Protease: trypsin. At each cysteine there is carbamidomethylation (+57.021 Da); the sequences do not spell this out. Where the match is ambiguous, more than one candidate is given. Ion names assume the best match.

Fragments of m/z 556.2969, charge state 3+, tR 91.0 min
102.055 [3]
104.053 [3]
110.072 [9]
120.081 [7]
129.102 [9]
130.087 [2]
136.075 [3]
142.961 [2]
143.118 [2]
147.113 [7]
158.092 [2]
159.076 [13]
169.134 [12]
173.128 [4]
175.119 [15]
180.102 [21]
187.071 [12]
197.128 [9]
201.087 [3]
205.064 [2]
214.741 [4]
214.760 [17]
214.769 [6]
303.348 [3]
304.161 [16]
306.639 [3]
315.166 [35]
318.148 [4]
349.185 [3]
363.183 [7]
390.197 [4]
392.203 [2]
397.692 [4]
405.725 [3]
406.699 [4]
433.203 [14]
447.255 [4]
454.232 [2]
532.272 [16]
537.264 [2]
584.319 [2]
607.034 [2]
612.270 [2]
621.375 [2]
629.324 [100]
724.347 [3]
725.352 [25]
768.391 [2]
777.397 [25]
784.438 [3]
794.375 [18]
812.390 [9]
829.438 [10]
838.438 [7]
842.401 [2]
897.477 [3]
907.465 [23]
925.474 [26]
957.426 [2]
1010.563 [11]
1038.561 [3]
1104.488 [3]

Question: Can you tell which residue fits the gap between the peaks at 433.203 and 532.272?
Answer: Observed 99.069, residue mass 99.068, matched to valine (V).

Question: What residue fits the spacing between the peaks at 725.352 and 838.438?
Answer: Difference 113.086, in line with leucine or isoleucine (L/I) (residue mass 113.084).

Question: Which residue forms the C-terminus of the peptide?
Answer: R = arginine.

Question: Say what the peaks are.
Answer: 175.119 -> y1 +R, 304.161 -> y2 +E, 433.203 -> y3 +E, 532.272 -> y4 +V, 629.324 -> y5 +P, 315.166 -> y5^2, 829.438 -> y7 +SI, 777.397 -> y13^2, 725.352 -> b6, 363.183 -> b6^2, 838.438 -> b7 +I, 925.474 -> b8 +S, 1038.561 -> b9 +I, 158.092 -> y1-NH3, 768.391 -> y13-H2O^2, 907.465 -> b8-H2O, 454.232 -> b8-H2O^2, 897.477 -> a8, 1010.563 -> a9, 169.134 -> internal-PV-CO, 197.128 -> internal-PV, 612.270 -> internal-PNRDE, 102.055 -> immonium E

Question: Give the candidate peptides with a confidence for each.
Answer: {"IPNRDEISIPVEER": "firm"}